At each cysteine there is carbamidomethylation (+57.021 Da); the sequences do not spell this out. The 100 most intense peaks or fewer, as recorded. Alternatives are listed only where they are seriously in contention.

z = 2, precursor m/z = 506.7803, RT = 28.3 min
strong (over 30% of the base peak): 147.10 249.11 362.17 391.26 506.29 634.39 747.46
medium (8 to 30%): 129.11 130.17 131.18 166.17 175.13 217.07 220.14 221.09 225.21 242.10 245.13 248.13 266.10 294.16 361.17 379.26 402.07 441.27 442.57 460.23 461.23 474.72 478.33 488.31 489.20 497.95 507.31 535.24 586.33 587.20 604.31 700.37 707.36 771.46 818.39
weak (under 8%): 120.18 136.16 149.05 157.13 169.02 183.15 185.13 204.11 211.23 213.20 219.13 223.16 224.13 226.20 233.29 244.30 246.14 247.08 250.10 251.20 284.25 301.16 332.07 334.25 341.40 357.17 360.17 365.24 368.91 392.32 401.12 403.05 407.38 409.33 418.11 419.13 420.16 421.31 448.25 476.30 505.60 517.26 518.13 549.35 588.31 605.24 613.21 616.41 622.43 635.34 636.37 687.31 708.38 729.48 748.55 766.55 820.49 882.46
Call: QHIVGSPFK - 99%
Modifications: none | Formula: C47H73N13O12 | Calculated mass: 1011.5502 Da | Precursor mass error: -4.1 ppm | Intensity explained: 40% | Source protein: Filamin-C (FLNC, Q14315) | Location: 2581-2589 | Protein's organism: Homo sapiens | Peptide ends: one end was not made by the enzyme
Peak assignments:
b2-NH3	249.11
y3	391.26
y6	634.39
y7	747.46
y1	147.10
b3-NH3	362.17
b2-H2O	248.13
y5	535.24
y1-H2O	129.11
y2	294.16
parent-H2O(2+)	497.95
b3-H2O	361.17
b2	266.10
b4-H2O or y4-H2O	460.23
b3	379.26
b6-H2O	604.31
y4 or b4	478.33
y6 iso1	635.34
y7 iso1	748.55
y7-H2O	729.48
y3 iso1	392.32
b6	622.43
y6-H2O	616.41
imm. F	120.18

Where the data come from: Sample species: Homo sapiens. Recorded for this sample: run type: fraction series; strain: HCCLM3; material: cultured cells; health: hepatocellular carcinoma; medium: DMEM with 10% fetal bovine serum; extract: whole-cell lysate tryptic peptides, high-pH reversed-phase fractionated; fraction: 4. Enzyme used for proteolysis: trypsin. Fragmentation: HCD; instrument: Q Exactive HF. Fragment m/z values are accurate only to about 0.5.